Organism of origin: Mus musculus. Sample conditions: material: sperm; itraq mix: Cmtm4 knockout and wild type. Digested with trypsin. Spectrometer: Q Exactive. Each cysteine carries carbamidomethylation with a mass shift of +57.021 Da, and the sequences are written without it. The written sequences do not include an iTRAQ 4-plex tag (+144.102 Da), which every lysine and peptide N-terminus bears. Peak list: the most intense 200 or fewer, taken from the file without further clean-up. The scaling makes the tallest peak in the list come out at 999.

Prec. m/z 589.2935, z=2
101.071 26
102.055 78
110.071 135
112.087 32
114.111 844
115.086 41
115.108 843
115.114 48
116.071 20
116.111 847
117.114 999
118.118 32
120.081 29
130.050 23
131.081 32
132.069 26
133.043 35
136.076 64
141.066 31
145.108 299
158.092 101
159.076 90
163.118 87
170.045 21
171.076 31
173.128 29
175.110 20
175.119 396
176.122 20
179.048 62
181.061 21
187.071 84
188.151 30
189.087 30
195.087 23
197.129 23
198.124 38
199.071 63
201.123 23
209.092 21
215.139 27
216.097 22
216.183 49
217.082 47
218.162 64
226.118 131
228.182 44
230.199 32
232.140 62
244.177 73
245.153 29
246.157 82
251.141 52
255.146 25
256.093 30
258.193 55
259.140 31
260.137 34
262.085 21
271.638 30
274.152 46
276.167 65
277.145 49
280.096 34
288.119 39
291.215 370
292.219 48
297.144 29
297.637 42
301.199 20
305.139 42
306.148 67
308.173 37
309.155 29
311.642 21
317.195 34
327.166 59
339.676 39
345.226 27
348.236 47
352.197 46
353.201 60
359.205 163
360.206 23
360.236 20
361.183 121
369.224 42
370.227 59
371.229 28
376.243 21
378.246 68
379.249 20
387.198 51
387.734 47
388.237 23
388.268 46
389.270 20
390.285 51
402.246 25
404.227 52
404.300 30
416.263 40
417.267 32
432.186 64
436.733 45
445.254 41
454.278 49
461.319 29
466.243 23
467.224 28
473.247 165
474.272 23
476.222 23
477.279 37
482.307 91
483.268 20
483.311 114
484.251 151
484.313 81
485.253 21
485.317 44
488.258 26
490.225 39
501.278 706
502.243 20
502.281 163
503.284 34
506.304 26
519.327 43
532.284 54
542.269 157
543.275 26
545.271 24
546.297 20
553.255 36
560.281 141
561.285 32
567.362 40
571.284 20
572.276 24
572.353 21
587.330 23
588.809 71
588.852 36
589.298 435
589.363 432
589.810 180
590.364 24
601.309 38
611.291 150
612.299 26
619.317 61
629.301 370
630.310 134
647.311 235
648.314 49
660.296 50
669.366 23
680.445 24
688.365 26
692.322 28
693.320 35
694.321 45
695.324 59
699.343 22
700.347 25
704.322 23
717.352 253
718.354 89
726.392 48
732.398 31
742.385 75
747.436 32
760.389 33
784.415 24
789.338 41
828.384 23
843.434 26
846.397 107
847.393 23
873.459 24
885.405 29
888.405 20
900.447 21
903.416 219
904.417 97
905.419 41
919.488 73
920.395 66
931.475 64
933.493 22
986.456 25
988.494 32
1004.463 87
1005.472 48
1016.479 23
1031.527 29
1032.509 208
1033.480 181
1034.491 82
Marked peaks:
117.11  tag reporter
116.11  tag reporter
114.11  tag reporter
115.11  tag reporter
589.30  parent(2+)
175.12  y1
145.11  whole tag
361.18  y3
158.09  y1-NH3
102.06  imm(E)
920.40  y8
232.14  y2
258.19  b1
115.11  tag reporter
490.23  y4
112.09  imm(R-NH3)
118.12  tag reporter 13C
230.20  a1
345.23  b2
688.37  b5
704.32  y6
474.27  b3
176.12  y1 13C
Proposed peptides:
- LSEVDEEGR 0.90
Elemental formula: C45[13C]3H80N13[15N]O20
Theoretical neutral mass: 1176.5744 Da
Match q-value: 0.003
Source protein: Sperm-associated antigen 17 (Spag17, Q5S003)
Species: Mus musculus
Order not fixed by the main ion series: V4-D5